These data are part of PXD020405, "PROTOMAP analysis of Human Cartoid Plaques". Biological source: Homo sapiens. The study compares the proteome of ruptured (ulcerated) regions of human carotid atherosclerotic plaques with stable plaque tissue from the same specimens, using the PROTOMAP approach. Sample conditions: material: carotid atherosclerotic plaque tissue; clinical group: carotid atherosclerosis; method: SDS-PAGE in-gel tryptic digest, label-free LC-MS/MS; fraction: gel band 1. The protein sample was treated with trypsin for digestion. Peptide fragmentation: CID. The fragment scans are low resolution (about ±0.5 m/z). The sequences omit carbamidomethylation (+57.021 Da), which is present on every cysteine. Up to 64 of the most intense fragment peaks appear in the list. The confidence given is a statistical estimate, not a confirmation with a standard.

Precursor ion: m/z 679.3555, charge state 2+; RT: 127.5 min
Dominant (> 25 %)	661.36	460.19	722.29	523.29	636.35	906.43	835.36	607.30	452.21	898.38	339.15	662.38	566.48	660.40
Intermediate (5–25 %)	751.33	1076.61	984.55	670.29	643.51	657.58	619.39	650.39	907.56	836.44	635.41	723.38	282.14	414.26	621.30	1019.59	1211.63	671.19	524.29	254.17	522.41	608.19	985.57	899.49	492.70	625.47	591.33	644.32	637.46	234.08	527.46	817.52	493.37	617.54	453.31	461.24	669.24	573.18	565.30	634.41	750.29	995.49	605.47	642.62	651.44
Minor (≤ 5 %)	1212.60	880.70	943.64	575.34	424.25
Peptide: (+27.99)-GPVGLAIDFPESK, probable, 90%
Modified residues: formylation on the N-terminus; Chemical formula: C62H96N14O20; Theoretical neutral mass: 1356.6925 Da; Precursor mass error: +2.9 ppm; Matched intensity: 68%; Bond coverage: 10 of 12; Species: Homo sapiens; Order taken from the database: G1-V3
Identified fragments:
y2	234.08
y4	460.19
y5	607.30
y6	722.29
y7	835.36
y8	906.43
y9	1019.59
y10	1076.61
b3	282.14
b4	339.15
b5	452.21
b6	523.29
b7	636.35
b8	751.33
b9	898.38
b10	995.49
b12	1211.63
y7-H2O	817.52
a3	254.17
a5	424.25
p-H2O 2+	670.29
b5 M+1	453.31
y4 M+1	461.24
b6 M+1	524.29
y5 M+1	608.19
b7 M+1	637.46
y6 M+1	723.38
y7 M+1	836.44
b9 M+1	899.49
y8 M+1	907.56
b12 M+1	1212.60